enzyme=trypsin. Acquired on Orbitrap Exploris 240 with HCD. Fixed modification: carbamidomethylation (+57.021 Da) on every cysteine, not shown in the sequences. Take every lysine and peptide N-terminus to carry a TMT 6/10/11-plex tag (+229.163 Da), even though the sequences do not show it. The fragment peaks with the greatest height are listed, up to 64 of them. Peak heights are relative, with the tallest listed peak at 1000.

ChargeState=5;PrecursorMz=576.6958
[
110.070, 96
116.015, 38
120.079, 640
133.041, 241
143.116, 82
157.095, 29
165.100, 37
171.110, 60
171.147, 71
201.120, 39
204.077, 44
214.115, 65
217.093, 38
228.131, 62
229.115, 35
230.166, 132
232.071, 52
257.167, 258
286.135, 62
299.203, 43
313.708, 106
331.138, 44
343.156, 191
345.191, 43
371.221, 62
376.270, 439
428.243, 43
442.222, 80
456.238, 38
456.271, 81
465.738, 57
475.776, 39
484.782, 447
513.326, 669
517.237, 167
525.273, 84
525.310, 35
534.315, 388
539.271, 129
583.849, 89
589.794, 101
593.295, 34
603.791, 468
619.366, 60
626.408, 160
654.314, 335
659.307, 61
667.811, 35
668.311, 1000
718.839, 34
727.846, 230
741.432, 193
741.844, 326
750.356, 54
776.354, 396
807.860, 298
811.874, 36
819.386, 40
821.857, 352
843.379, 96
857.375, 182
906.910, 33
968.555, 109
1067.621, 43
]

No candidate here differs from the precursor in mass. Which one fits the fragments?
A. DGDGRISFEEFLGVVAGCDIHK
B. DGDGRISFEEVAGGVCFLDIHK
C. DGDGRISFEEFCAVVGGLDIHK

(C)

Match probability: 99%
Peak labels:
  110.070 imm. H
  120.079 imm. F
  133.041 imm. C(cam)
  143.116 AV-CO internal
  157.095 VG internal
  171.110 AV internal
  201.120 IS internal
  204.077 CA-CO internal
  214.115 VGG internal
  228.131 GGL internal
  229.115 LD internal
  230.166 whole tag
  232.071 CA internal
  257.167 y2++
  286.135 GLD internal
  313.708 y3++
  331.138 CAV internal
  343.156 GGLD internal
  345.191 b1
  371.221 y4++
  376.270 y1
  456.271 y6++
  465.738 b7++
  475.776 y7-H2O++
  484.782 y7++
  513.326 y2
  517.237 b3
  525.310 y8-H2O++
  534.315 y8++
  539.271 b8++
  583.849 y9++
  603.791 b9++
  619.366 y10++
  626.408 y3
  659.307 b10-H2O++
  668.311 b10++
  741.432 y4
  741.844 b11++
  821.857 b12++
  857.375 b13++
  906.910 b14++
  968.555 y7
  1067.621 y8